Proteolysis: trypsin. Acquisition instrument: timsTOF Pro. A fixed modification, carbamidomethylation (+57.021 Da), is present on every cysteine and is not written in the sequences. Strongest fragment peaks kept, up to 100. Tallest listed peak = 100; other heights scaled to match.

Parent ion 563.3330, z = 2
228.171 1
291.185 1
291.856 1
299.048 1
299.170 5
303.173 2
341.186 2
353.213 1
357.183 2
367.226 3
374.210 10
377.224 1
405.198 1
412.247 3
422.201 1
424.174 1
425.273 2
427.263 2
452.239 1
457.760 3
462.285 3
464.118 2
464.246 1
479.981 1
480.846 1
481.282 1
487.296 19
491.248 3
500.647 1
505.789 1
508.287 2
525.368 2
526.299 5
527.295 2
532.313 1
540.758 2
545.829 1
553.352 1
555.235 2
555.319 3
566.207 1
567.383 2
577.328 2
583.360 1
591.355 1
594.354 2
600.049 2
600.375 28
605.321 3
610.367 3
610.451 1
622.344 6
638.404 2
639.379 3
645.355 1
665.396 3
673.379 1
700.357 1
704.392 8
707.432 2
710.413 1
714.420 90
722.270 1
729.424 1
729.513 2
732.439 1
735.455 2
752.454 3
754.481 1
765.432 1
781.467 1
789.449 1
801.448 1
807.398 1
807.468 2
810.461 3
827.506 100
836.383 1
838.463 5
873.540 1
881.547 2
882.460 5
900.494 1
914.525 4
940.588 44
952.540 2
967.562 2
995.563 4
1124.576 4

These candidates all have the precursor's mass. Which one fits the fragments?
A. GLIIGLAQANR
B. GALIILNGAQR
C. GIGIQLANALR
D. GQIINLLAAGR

Answer: D

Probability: 99%
Marked peaks: 827.506 y8 | 714.420 y7 | 940.588 y9 | 600.375 y6 | 487.296 y5 | 374.210 y4 | 622.344 b6-17 | 526.299 b5 | 299.170 b3 | 639.379 b6 | 412.247 b4 | 462.285 y9-17^2 | 752.454 b7 | 357.183 y4-17 | 303.173 y3 | 508.287 b5-18 | 583.360 y6-17